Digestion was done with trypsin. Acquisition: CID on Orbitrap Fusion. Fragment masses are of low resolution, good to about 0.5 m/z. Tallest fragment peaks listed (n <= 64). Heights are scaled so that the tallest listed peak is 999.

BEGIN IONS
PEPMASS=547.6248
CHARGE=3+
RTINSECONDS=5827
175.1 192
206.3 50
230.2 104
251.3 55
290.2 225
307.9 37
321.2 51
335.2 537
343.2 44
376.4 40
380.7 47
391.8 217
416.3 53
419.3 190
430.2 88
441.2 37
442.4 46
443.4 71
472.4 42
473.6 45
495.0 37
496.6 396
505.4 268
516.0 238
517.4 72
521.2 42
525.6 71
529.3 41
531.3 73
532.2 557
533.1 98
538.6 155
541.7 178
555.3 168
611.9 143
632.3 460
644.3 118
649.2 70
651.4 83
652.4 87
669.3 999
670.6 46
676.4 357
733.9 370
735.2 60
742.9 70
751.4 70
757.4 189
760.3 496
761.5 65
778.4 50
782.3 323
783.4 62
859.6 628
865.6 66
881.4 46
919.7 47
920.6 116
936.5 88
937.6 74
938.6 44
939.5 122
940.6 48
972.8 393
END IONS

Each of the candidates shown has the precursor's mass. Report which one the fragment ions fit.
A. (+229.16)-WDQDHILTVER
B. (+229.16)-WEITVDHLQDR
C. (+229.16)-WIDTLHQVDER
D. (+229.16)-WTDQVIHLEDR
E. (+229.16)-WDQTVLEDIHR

D: (+229.16)-WTDQVIHLEDR. Matched b and y ion counts: 5 for A, 10 for B, 10 for C, 21 for D and 13 for E.

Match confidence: firm, 99%
Assignments: 669.3 [y5], 859.6 [b5], 532.2 [y4], 335.2 [y5^2], 760.3 [b4], 632.3 [b3], 733.9 [b10^2], 676.4 [b9^2], 782.3 [y6], 505.4 [y8^2], 290.2 [y2], 391.8 [y6^2], 175.1 [y1], 419.3 [y3], 541.7 [prec-H2O^3], 555.3 [b7^2], 611.9 [b8^2], 533.1 [y4 iso1], 430.2 [b5^2], 652.4 [y5-NH3], 517.4 [b2], 761.5 [b4 iso1], 783.4 [y6 iso1], 416.3 [b1], 881.4 [y7], 441.2 [y7^2]